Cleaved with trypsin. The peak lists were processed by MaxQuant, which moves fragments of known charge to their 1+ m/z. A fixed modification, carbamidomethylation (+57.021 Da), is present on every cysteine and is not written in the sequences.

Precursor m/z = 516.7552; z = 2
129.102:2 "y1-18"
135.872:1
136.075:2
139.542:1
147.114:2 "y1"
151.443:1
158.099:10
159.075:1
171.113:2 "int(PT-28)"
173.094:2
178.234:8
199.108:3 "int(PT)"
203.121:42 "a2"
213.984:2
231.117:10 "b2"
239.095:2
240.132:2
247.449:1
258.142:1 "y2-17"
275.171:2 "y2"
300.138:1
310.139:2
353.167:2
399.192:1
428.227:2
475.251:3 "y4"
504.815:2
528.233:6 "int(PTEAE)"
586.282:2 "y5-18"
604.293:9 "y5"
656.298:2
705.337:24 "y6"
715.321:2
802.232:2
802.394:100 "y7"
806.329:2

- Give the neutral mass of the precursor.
  That works out to 1031.496 Da: (m/z − 1.00728) × 2.

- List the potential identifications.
  MVPTEAEQK
Probability: 99%

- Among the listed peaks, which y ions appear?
  y1, y2, y4, y5, y6 and y7.